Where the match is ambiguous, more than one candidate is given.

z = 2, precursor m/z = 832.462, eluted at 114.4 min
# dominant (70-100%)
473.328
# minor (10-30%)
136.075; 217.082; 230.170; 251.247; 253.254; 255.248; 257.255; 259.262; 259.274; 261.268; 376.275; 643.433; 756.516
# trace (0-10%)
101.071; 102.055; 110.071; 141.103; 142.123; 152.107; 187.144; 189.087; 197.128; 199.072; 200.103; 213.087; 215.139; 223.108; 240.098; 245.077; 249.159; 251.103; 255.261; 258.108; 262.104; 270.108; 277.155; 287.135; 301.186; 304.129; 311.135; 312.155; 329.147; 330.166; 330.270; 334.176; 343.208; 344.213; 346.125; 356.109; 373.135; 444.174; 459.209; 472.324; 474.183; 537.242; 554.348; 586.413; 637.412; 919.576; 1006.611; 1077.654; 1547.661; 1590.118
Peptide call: LTDEQASYLGLPK[+229.1629]
How sure: confident
PTMs: a TMT 6/10/11-plex tag on K13
Theoretical neutral mass: 1662.9031 Da
Cleavages seen: 11 of 12
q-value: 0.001
From protein: Adenosylhomocysteinase (MGAL_10B091492, A0A8B6DSL8)
Residues: 410-422
Precursor neutral mass: 1662.909 Da
Annotated peaks: 101.071 immonium Q; 102.055 immonium E; 136.075 immonium Y; 187.144 a2; 197.128 b2-H2O; 215.139 b2; 230.170 tag ion; 287.135 internal QAS; 311.135 internal EQA-H2O; 312.155 b3-H2O; 329.147 internal EQA; 330.166 b3; 334.176 internal YLG; 346.125 internal TDE; 373.135 internal DEQ; 376.275 y1; 444.174 internal DEQA; 459.209 b4; 473.328 y2; 474.183 internal TDEQ; 586.413 y3; 643.433 y4; 756.516 y5; 919.576 y6; 1006.611 y7; 1077.654 y8

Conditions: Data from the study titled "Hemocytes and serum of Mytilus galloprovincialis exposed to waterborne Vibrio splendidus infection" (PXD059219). Sample from Mytilus galloprovincialis. Proteins were digested with trypsin. Instrument used: LTQ Orbitrap Elite.